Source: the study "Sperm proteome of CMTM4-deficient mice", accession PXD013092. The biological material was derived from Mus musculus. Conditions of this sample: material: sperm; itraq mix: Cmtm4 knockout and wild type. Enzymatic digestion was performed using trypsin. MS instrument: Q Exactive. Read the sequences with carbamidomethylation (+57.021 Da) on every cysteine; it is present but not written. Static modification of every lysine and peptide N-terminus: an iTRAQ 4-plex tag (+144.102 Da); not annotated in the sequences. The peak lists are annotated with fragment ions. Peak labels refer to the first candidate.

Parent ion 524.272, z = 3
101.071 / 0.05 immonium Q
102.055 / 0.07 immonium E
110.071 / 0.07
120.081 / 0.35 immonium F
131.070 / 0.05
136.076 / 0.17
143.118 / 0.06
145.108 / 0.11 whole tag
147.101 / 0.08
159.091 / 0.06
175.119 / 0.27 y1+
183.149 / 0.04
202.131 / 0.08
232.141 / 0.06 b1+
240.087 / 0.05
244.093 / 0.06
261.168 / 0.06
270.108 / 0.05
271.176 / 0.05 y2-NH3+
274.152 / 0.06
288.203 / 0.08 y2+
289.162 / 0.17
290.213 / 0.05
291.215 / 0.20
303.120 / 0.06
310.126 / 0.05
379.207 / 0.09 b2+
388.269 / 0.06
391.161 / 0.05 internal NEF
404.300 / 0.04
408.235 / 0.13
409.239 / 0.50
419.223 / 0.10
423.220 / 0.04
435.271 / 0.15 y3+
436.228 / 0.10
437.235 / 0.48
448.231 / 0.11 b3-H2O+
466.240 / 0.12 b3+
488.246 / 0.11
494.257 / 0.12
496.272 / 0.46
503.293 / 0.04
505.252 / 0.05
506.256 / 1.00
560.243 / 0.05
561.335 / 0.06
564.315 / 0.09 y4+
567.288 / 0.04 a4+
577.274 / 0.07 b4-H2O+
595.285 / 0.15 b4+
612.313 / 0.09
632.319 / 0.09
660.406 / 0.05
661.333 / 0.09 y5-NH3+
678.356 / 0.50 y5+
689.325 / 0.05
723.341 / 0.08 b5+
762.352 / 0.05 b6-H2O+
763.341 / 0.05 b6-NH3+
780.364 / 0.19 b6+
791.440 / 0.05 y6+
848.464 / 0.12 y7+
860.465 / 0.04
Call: SFSEQGINEFLR, probability 99%
Molecular formula: C67[13C]3H107N18[15N]O22
Monoisotopic mass: 1569.7909 Da
Intensity explained: 37%
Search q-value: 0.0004
Source protein: Protein disulfide-isomerase A6 (Pdia6, Q922R8)
Protein positions: 375-386
Neutral mass: 1569.794 Da
Specificity: one end was not made by the enzyme